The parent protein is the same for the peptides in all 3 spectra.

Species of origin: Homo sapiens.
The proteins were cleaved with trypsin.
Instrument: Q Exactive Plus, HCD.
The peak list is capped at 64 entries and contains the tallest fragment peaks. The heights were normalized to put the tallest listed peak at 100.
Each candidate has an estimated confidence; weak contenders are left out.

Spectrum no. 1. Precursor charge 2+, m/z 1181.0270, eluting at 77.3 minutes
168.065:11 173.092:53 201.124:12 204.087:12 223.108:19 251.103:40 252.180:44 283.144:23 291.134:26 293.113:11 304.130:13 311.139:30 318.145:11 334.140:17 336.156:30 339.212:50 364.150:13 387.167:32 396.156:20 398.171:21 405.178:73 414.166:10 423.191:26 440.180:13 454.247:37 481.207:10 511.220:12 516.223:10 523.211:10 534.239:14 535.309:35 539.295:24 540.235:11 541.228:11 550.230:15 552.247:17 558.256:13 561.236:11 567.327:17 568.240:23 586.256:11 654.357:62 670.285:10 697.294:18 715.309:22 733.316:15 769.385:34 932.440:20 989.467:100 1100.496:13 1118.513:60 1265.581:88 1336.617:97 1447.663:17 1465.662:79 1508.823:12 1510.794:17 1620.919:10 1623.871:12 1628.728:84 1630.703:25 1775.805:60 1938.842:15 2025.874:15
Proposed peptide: TAYSYFYEAFEGYDSIDSPK[+8.0142] (confidence 0.99)
Peak labels:
168.065 11 n/a
173.092 53 b2
201.124 12 int SI
204.087 12 n/a
223.108 19 int YS-28
251.103 40 int YS
252.180 44 y2
283.144 23 int YF-28
291.134 26 n/a
293.113 11 int YE
304.130 13 n/a
311.139 30 int YF
318.145 11 b3-18
334.140 17 int FEG
336.156 30 b3
339.212 50 y3
364.150 13 int YEA
387.167 32 n/a
396.156 20 int YSY-18
398.171 21 int SYF
405.178 73 b4-18
414.166 10 int YSY
423.191 26 b4
440.180 13 int FYE
454.247 37 n/a
481.207 10 n/a
511.220 12 int FYEA
516.223 10 n/a
523.211 10 n/a
534.239 14 n/a
535.309 35 n/a
539.295 24 n/a
540.235 11 n/a
541.228 11 n/a
550.230 15 n/a
552.247 17 n/a
558.256 13 a5
561.236 11 int YSYF
567.327 17 y5
568.240 23 b5-18
586.256 11 b5
654.357 62 y6
670.285 10 n/a
697.294 18 n/a
715.309 22 b6-18
733.316 15 b6
769.385 34 y7
932.440 20 y8
989.467 100 y9
1100.496 13 y10-18
1118.513 60 y10
1265.581 88 y11
1336.617 97 y12
1447.663 17 y13-18
1465.662 79 y13
1508.823 12 n/a
1510.794 17 n/a
1620.919 10 n/a
1623.871 12 n/a
1628.728 84 y14
1630.703 25 n/a
1775.805 60 y15
1938.842 15 y16
2025.874 15 y17

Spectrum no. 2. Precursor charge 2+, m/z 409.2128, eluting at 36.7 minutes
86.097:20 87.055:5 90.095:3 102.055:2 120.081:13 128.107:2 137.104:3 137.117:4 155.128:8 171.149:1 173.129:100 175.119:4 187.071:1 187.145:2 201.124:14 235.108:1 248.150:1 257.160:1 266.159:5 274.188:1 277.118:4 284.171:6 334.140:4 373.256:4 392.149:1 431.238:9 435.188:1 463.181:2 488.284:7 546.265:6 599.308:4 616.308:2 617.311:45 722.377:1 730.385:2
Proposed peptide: SLADFEK[+8.0142] (confidence 0.99)
Peak labels:
86.097 20 imm(L/I)
87.055 5 n/a
90.095 3 n/a
102.055 2 imm(E)
120.081 13 imm(F)
128.107 2 n/a
137.104 3 n/a
137.117 4 y1-18
155.128 8 y1
171.149 1 n/a
173.129 100 a2
175.119 4 n/a
187.071 1 int AD
187.145 2 n/a
201.124 14 b2
235.108 1 n/a
248.150 1 n/a
257.160 1 n/a
266.159 5 y2-18
274.188 1 n/a
277.118 4 int FE
284.171 6 y2
334.140 4 int ADF
373.256 4 n/a
392.149 1 n/a
431.238 9 y3
435.188 1 n/a
463.181 2 int ADFE
488.284 7 n/a
546.265 6 y4
599.308 4 n/a
616.308 2 n/a
617.311 45 y5
722.377 1 n/a
730.385 2 y6

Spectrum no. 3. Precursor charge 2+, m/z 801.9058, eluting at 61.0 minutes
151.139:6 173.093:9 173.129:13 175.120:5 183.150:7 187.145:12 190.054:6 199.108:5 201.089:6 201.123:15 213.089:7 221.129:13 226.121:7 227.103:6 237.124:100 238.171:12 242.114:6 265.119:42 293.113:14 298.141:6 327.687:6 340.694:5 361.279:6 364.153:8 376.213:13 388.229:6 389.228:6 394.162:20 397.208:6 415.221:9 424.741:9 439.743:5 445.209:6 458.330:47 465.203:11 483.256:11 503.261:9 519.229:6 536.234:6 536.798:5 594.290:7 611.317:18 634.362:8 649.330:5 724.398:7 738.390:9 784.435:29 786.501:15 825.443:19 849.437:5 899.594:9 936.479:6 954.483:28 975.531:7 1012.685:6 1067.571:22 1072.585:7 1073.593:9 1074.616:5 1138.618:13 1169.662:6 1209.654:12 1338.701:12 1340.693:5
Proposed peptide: TYEAALETIQNMSK[+4.0251] (confidence 0.99)
Peak labels:
151.139 6 y1
173.093 9 int EA-28
173.129 13 n/a
175.120 5 n/a
183.150 7 n/a
187.145 12 n/a
190.054 6 n/a
199.108 5 n/a
201.089 6 int EA
201.123 15 n/a
213.089 7 n/a
221.129 13 n/a
226.121 7 n/a
227.103 6 n/a
237.124 100 a2
238.171 12 y2
242.114 6 n/a
265.119 42 b2
293.113 14 int YE
298.141 6 n/a
327.687 6 n/a
340.694 5 n/a
361.279 6 n/a
364.153 8 int YEA
376.213 13 n/a
388.229 6 n/a
389.228 6 n/a
394.162 20 b3
397.208 6 n/a
415.221 9 int ALET
424.741 9 n/a
439.743 5 n/a
445.209 6 n/a
458.330 47 n/a
465.203 11 b4
483.256 11 y4
503.261 9 n/a
519.229 6 n/a
536.234 6 b5
536.798 5 n/a
594.290 7 y5-17
611.317 18 y5
634.362 8 n/a
649.330 5 b6
724.398 7 y6
738.390 9 n/a
784.435 29 n/a
786.501 15 n/a
825.443 19 y7
849.437 5 n/a
899.594 9 n/a
936.479 6 y8-18
954.483 28 y8
975.531 7 n/a
1012.685 6 n/a
1067.571 22 y9
1072.585 7 n/a
1073.593 9 n/a
1074.616 5 n/a
1138.618 13 y10
1169.662 6 n/a
1209.654 12 y11
1338.701 12 y12
1340.693 5 n/a

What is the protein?
26S proteasome non-ATPase regulatory subunit 11 (PSMD11, O00231).

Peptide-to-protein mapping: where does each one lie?
TAYSYFYEAFEGYDSIDSPK (227-246), SLADFEK (298-304), TYEAALETIQNMSK (396-409).

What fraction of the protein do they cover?
Coverage = 41/422 residues = 10%.